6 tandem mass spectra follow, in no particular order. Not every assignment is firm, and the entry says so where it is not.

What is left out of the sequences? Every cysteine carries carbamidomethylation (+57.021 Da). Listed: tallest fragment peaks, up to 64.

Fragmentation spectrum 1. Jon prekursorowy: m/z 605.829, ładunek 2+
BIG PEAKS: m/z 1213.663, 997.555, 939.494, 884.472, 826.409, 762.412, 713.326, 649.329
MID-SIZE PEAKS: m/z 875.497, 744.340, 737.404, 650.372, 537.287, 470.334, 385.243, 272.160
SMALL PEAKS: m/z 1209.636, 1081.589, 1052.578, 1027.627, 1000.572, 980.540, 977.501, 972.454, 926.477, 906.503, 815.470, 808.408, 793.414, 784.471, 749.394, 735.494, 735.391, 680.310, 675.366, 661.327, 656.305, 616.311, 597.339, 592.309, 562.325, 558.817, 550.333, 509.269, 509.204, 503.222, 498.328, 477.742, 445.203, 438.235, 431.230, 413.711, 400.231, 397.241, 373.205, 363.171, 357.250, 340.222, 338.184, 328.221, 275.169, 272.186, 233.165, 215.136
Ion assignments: 275.169: y(3)+ +GAK, 438.235: y(4)+ +Y, 509.269: y(5)+ +A, 656.305: y(6)+ +M[Oxidation], 713.326: y(7)+ +G, 826.409: y(8)+ +I, 413.711: y(8)++, 939.494: y(9)+ +I, 1052.578: y(10)+ +L, 272.160: b(3)+ +SAL, 385.243: b(4)+ +I, 498.328: b(5)+ +I, 592.309: y(6)-CH4SO+, 649.329: y(7)-CH4SO+, 762.412: y(8)-CH4SO+, 875.497: y(9)-CH4SO+, 357.250: a(4)+, 470.334: a(5)+, 431.230: internal-IIGM[Oxidation]
Best hit: SALIIGM[Oxidation]AYGAK (99%)

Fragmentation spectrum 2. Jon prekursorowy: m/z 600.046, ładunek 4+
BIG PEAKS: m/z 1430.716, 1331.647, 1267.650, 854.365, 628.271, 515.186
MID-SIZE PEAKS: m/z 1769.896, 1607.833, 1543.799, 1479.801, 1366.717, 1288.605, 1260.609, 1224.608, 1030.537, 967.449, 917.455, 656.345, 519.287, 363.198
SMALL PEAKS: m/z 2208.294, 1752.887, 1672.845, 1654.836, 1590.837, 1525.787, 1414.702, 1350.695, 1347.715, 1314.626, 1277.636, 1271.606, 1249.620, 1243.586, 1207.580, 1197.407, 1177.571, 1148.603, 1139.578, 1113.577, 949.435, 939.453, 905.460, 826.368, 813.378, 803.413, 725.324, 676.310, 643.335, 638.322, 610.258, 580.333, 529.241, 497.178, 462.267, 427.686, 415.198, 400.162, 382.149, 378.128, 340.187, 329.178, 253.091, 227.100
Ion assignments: 363.198: y(3)+ +STR, 462.267: y(4)+ +V, 519.287: y(5)+ +G, 656.345: y(6)+ +H, 803.413: y(7)+ +F, 917.455: y(8)+ +N, 1030.537: y(9)+ +L, 1177.571: y(10)+ +M[Oxidation], 1260.609: y(11)+ +T[Dehydrated], 1331.647: y(12)+ +A, 1430.716: y(13)+ +V, 1543.799: y(14)+ +L, 1672.845: y(15)+ +E, 1769.896: y(16)+ +P, 253.091: b(2)+ +HD, 400.162: b(3)+ +F, 515.186: b(4)+ +D, 628.271: b(5)+ +L, 725.324: b(6)+ +P, 854.365: b(7)+ +E, 427.686: b(7)++, 967.449: b(8)+ +L, 1113.577: y(10)-CH4SO+, 1243.586: y(11)-NH3+, 1267.650: y(12)-CH4SO+, 1314.626: y(12)-NH3+, 1366.717: y(13)-CH4SO+, 1479.801: y(14)-CH4SO+, 1525.787: y(14)-H2O+, 1654.836: y(15)-H2O+, 382.149: b(3)-H2O+, 497.178: b(4)-H2O+, 610.258: b(5)-H2O+, 949.435: b(8)-H2O+, 826.368: a(7)+, 939.453: a(8)+, 227.100: internal-PE, 340.187: internal-LPE, 378.128: internal-DFD, 415.198: internal-AT[Dehydrated]M[Oxidation]L
Best hit: HDFDLPELVAT[Dehydrated]M[Oxidation]LNFHGVSTR (90%)

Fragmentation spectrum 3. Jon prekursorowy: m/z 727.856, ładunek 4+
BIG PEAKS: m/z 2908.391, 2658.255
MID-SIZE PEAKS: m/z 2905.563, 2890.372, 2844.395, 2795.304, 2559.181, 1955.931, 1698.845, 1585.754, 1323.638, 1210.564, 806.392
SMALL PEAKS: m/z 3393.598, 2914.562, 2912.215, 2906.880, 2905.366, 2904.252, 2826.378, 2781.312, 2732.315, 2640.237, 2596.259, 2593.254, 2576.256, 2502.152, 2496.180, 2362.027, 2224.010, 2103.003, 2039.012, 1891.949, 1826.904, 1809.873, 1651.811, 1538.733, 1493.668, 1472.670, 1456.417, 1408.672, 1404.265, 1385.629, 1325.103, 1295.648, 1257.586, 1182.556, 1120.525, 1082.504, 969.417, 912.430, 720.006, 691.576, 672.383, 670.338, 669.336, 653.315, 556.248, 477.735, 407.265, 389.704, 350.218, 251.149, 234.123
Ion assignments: 407.265: y(3)+ +FLK, 672.383: y(5)+ +QH, 1120.525: y(8)+ +WM[Oxidation]D, 1257.586: y(9)+ +H, 1385.629: y(11)+ +GA, 1472.670: y(12)+ +S, 1585.754: y(13)+ +L, 1698.845: y(14)+ +L, 1826.904: y(15)+ +Q, 1955.931: y(16)+ +E, 2103.003: y(17)+ +F, 2559.181: y(21)+, 2658.255: y(22)+ +V, 2795.304: y(23)+ +H, 251.149: b(2)+ +LH, 350.218: b(3)+ +V, 669.336: b(6)+ +GFD, 806.392: b(7)+ +H, 1082.504: b(9)+ +FE, 1210.564: b(10)+ +Q, 1323.638: b(11)+ +L, 1651.811: b(15)+, 2502.152: b(21)+, 1325.103: b(22)++ +F, 1408.672: y(12)-CH4SO+, 1809.873: y(15)-NH3+, 1891.949: y(16)-CH4SO+, 2039.012: y(17)-CH4SO+, 2640.237: y(22)-H2O+, 653.315: b(11)-H2O++, 1295.648: a(11)+, 2908.391: precursor+
Best hit: LHVGFDHFEQLLSGAHWM[Oxidation]DQHFLK (95%)

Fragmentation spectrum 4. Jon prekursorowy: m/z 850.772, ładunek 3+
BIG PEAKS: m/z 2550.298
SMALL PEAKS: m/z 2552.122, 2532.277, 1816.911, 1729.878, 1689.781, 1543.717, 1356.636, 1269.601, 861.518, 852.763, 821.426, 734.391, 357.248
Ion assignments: 357.248: y(3)+ +PIK, 861.518: y(7)+, 1729.878: y(14)+, 1816.911: y(15)+ +S, 734.391: b(6)+, 821.426: b(7)+ +S, 1269.601: b(11)+, 1356.636: b(12)+ +S, 1689.781: b(14)+ +WF, 2550.298: precursor+
Best hit: IRPETHSP[Oxidation]GMFSWFPIFFPIK (45%); IRPETHSPGM[Oxidation]FSWFPIFFPIK (45%)
These differ only in where the modification sits.

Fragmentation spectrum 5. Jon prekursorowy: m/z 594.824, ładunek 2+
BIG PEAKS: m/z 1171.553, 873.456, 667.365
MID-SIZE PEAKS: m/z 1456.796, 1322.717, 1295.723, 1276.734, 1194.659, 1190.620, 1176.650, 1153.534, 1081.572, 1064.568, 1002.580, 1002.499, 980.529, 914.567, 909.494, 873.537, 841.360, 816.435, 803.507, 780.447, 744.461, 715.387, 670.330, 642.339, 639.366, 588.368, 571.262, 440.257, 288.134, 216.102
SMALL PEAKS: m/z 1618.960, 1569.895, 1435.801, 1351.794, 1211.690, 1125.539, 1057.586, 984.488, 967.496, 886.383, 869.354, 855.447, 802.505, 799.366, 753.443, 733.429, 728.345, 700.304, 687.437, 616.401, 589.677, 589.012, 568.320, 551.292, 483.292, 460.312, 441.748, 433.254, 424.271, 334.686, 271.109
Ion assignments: 616.401: y(6)+, 687.437: y(7)+ +A, 744.461: y(8)+ +G, 914.567: y(10)+ +GI, 1057.586: y(11)-NH3+
Best hit: NCGIGAALVVSK (85%)

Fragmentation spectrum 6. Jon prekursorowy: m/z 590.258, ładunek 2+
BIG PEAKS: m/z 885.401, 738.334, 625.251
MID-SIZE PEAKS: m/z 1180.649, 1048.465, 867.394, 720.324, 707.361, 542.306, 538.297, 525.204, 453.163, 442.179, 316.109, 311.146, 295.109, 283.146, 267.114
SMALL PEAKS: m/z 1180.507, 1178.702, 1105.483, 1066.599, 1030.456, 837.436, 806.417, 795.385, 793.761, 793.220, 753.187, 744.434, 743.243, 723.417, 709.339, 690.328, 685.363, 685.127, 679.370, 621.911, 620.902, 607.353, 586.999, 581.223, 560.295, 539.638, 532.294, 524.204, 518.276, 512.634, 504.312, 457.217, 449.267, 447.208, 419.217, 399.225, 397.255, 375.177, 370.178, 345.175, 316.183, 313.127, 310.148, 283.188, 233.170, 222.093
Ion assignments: 316.109: y(2)+ +HC, 453.163: y(3)+ +H, 524.204: y(4)+ +A, 625.251: y(5)+ +T, 313.127: y(5)++, 738.334: y(6)+ +L, 885.401: y(7)+ +F, 1048.465: y(8)+ +Y, 295.109: b(2)+ +MY, 442.179: b(3)+ +F, 720.324: y(6)-H2O+, 867.394: y(7)-H2O+, 1030.456: y(8)-H2O+, 709.339: b(6)-H2O+, 267.114: a(2)+, 310.148: internal-TAH, 447.208: internal-TAHH
Best hit: MYFLTAHHC (99%)

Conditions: The sample comes from Mus musculus. For digestion, trypsin was used. Spectrometer: timsTOF Pro. Processing: isotope clusters collapsed and converted to charge 1; other peaks left as measured.